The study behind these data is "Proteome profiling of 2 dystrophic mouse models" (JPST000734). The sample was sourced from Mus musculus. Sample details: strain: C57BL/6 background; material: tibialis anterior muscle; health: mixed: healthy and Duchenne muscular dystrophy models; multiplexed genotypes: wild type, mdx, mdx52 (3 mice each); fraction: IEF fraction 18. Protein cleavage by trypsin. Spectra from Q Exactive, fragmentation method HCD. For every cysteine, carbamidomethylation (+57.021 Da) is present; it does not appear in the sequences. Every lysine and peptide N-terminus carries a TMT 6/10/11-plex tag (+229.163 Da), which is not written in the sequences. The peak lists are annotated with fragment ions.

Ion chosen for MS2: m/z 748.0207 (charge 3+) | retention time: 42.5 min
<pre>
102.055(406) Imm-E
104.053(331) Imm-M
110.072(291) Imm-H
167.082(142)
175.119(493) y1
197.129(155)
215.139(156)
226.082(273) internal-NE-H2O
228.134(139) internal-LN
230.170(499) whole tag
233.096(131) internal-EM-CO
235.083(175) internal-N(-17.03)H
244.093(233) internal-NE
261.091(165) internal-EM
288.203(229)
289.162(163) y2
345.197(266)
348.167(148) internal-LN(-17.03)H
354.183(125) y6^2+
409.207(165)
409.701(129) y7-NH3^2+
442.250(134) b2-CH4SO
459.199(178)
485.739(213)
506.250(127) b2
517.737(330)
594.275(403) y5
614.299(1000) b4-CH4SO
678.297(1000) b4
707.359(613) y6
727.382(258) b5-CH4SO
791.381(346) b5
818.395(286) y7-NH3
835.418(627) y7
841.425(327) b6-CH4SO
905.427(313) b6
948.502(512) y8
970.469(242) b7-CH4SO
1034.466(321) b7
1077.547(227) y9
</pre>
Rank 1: M(+15.99)EGDLNEMEIQLN(-17.03)HANR
Probability: 0.65
Alternative assignments: M(+15.99)EGDLNEMEIQLNHAN(-17.03)R, probability 0.05; other, probability 0.30
The fragments leave the site open.
Measured neutral mass: 2241.040 Da